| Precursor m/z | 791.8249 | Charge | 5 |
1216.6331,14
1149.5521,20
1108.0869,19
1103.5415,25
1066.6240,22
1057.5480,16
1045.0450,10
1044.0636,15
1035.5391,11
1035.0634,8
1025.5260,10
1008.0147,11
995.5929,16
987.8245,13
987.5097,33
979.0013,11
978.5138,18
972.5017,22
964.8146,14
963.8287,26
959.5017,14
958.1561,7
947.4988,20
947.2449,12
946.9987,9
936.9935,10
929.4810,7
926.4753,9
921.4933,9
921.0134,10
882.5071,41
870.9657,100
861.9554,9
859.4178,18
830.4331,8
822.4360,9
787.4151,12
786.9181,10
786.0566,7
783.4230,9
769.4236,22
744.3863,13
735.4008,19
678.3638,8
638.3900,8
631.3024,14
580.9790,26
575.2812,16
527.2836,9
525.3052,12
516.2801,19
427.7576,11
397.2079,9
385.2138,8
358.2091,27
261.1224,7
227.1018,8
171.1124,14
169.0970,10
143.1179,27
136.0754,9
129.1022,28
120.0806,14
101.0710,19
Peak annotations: 101.07 immonium Q, 129.10 y1-H2O, 143.12 a2, 169.10 int. AP, 171.11 b2, 227.10 int. PE, 358.21 y3, 385.21 b7++, 397.21 int. PAID, 516.28 y5, 525.31 b10-NH3++, 527.28 b5, 580.98 y16+++, 631.30 y6, 638.39 int. PAIDKI, 744.39 y7, 769.42 b7, 786.92 y14++, 787.42 y14++ isotope, 822.44 y15++, 859.42 y8, 861.96 y16-H2O++, 870.97 y16++, 882.51 b8, 926.48 y17-NH3++, 936.99 b18++, 963.83 y27+++, 972.50 y9, 978.51 b19-H2O++, 979.00 b19-NH3++, 987.51 b19++, 995.59 b9, 1035.06 b20-H2O++, 1035.54 b20-NH3++, 1044.06 b20++, 1066.62 b10, 1103.54 y10, 1108.09 b21++, 1216.63 y11
Peptide matches:
#1 AVENINKIIAPEISGHDATLQPAIDKIMIDLDGTPNK | very strong
PTMs: none
Theoretical neutral mass: 3954.0772 Da
Precursor mass error: +2.8 ppm
Explained intensity: 72%
Backbone bonds with an ion: 20 of 36
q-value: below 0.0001
Protein match: Enolase (eno, A0AAX0WI26)
Position in protein: 69-105
Species: Akkermansia muciniphila
Precursor neutral mass: 3954.088 Da
Residues whose order the peaks leave open: A1-V2, E3-I5, N6-K7, P11-A18, I24-K26, G33-T34, P35-K37

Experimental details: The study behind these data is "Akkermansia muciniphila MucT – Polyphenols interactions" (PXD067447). The sample was obtained from Akkermansia muciniphila ATCC BAA-835. Sample details: strain: MucT (ATCC BAA-835); material: cells; medium: basal medium; treatment: vehicle control; time: 21 h. Proteolytic enzyme: trypsin. These are HCD spectra acquired on Orbitrap Exploris 480.